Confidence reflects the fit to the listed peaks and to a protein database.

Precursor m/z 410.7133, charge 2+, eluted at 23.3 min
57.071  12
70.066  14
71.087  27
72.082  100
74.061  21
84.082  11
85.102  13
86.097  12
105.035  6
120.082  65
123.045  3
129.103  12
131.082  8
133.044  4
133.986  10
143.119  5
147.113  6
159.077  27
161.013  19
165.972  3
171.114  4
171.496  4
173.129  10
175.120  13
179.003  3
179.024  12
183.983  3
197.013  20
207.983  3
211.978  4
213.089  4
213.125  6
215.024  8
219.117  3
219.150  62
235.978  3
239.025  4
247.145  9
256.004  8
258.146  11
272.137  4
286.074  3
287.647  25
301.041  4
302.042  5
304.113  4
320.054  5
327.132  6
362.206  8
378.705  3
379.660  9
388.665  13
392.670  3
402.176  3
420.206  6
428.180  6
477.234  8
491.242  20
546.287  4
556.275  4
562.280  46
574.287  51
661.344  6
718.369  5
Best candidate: FVPDNTK, 95%
Chemical formula: C37H57N9O12
Calculated mass: 819.4127 Da
Error: -0.8 ppm
Measured neutral mass: 819.412 Da
Interpreted peaks: 147.113 is y1, 362.206 is y3, 477.234 is y4, 574.287 is y5, 287.647 is y5++, 247.145 is b2, 129.103 is y1-H2O, 556.275 is y5-H2O, 219.150 is a2, 213.089 is PD internal, 327.132 is PDN internal, 428.180 is PDNT internal, 70.066 is immonium P, 72.082 is immonium V, 74.061 is immonium T, 84.082 is immonium K-NH3, 120.082 is immonium F

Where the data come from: Proteins were cut into peptides with trypsin. Instrument = Q Exactive.